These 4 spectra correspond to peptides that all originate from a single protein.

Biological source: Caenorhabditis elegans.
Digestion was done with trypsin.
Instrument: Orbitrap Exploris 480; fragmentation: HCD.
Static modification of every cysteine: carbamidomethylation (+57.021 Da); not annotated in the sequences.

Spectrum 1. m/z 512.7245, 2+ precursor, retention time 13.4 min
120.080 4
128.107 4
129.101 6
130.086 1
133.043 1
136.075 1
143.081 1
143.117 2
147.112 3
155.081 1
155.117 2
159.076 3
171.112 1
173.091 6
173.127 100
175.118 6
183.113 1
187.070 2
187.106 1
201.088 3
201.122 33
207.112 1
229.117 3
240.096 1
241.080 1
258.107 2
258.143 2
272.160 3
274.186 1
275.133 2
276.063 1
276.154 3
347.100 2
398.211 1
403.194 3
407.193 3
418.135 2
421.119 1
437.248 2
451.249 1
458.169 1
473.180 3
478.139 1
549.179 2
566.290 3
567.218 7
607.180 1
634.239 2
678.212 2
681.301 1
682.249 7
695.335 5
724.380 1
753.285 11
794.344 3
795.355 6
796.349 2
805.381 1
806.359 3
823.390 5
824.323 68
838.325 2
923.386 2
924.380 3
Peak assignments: {"a2+": 173.127, "y7+": 824.323, "b2+": 201.122, "y6+": 753.285, "y5+": 682.249, "y4+": 567.218, "y1-H2O+": 129.101, "y3+": 407.193, "y2+": 276.154, "b3+": 272.160, "AD-CO internal": 159.076, "y1+": 147.112, "y8+": 923.386, "y2-H2O+": 258.143, "AADC internal": 418.135, "AD internal": 187.070, "ADC internal": 347.100, "VA-CO internal": 143.117, "AAD internal": 258.107, "y1-NH3+": 130.086, "VA internal": 171.112, "b2-H2O+": 183.113, "CME internal": 421.119, "DC internal": 276.063, "ADCM internal": 478.139, "Imm-C(cam)": 133.043, "AA internal": 143.081}
Shortlist:
#1 TVAADCMEK	confident, 99%

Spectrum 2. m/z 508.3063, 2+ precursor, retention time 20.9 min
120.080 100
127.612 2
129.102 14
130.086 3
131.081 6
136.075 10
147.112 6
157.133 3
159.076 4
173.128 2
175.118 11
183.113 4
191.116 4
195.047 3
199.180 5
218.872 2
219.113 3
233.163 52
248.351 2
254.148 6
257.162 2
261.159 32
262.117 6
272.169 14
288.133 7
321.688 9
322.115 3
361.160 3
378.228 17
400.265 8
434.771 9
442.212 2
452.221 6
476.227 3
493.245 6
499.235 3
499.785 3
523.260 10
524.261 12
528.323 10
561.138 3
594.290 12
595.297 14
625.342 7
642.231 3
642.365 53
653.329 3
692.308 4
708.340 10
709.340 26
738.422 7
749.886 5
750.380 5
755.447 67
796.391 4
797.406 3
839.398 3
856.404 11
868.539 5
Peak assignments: {"Imm-F": 120.080, "y6+": 755.447, "y5+": 642.365, "a2+": 233.163, "b2+": 261.159, "y6++": 378.228, "y2+": 272.169, "y1+": 175.118, "y4+": 528.323, "y7++": 434.771, "y5++": 321.688, "y3+": 400.265, "y5-NH3+": 625.342, "y6-NH3+": 738.422, "y7+": 868.539, "QK internal": 257.162}
Shortlist:
#1 FLINQKPR	confident, 99%

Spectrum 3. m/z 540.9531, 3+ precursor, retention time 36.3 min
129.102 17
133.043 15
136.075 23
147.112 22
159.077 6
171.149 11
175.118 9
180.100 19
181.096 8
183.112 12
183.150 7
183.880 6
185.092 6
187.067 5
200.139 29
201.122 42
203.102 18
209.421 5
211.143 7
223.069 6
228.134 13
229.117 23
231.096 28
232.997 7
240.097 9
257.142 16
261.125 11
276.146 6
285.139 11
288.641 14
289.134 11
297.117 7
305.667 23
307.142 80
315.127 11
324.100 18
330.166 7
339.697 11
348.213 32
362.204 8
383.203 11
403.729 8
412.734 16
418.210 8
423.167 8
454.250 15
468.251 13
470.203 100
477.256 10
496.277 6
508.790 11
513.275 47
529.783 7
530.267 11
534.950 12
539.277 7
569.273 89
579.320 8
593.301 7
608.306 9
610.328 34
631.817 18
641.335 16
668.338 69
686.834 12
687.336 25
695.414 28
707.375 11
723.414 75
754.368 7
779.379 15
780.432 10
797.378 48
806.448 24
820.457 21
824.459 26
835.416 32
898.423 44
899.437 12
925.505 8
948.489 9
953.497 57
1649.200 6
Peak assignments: {"y3+": 470.203, "y4+": 569.273, "y2+": 307.142, "b6+": 723.414, "y5+": 668.338, "b8+": 953.497, "y6+": 797.378, "b4+": 513.275, "y7+": 898.423, "EV-CO internal": 201.122, "b5+": 610.328, "a2+": 200.139, "TE internal": 231.096, "a6+": 695.414, "b7+": 824.459, "b7-H2O+": 806.448, "b5++": 305.667, "Imm-Y": 136.075, "EV internal": 229.117, "y1+": 147.112, "YC internal": 324.100, "TE-CO internal": 203.102, "y1-H2O+": 129.102, "b7++": 412.734, "b4++": 257.142, "y6-H2O+": 779.379, "Imm-C(cam)": 133.043, "b2+": 228.134, "b8-H2O++": 468.251, "precursor-H2O+++": 534.950, "y2-H2O+": 289.134, "REP internal": 383.203, "y4++": 285.139, "b8++": 477.256, "b7-H2O++": 403.729, "VYC internal": 423.167, "a8+": 925.505, "b6++": 362.204, "TEV internal": 330.166, "PL-CO internal": 183.150, "b5-NH3+": 593.301, "PL internal": 211.143}
Shortlist:
#1 NLREPLTEVVYCK	confident, 99%

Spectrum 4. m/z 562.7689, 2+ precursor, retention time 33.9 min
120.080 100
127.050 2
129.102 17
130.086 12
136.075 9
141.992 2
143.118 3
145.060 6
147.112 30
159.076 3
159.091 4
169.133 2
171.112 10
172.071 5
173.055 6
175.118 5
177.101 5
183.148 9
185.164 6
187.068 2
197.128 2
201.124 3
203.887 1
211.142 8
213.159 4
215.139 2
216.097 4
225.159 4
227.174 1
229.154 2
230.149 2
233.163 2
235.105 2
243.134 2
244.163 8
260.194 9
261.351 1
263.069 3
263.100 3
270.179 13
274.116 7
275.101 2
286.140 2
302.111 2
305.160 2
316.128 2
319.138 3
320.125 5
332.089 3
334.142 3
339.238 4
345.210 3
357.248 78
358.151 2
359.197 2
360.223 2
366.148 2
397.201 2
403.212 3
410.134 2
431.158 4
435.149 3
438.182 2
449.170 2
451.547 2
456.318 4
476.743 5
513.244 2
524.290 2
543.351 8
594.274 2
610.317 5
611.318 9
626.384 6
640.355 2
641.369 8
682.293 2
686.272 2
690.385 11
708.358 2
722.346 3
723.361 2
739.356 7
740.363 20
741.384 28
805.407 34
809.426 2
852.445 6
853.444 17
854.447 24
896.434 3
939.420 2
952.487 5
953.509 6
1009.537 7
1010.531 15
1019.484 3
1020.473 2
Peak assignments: {"Imm-F": 120.080, "y3+": 357.248, "y7+": 805.407, "y1+": 147.112, "y1-H2O+": 129.102, "y1-NH3+": 130.086, "y6+": 690.385, "y2+": 260.194, "PL-CO internal": 183.148, "PL internal": 211.142, "y5+": 543.351, "b2+": 173.055, "y6-CH4SO+": 626.384, "a2+": 145.060, "b3+": 320.125, "y8+": 952.487, "y8++": 476.743, "y4+": 456.318, "y3-H2O+": 339.238, "DM[Oxidation] internal": 263.069, "b4+": 435.149, "FD internal": 263.100, "M[Oxidation]SV internal": 334.142, "y7++": 403.212, "VP internal": 197.128, "FDM[Oxidation] internal": 410.134, "b3-H2O+": 302.111, "FD-CO internal": 235.105, "VP-CO internal": 169.133, "DM[Oxidation]SV internal": 449.170}
Shortlist:
#1 DGFDM[Oxidation]SVPLK	confident, 99%

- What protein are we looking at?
  Centromere/kinetochore protein zw10 homolog (czw-1, Q19642).

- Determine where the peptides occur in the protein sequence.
  DGFDMSVPLK (143-152), FLINQKPR (263-270), TVAADCMEK (567-575), NLREPLTEVVYCK (646-658).

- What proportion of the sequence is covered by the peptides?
  The sequence coverage is 40 of 778 residues, equal to 5%.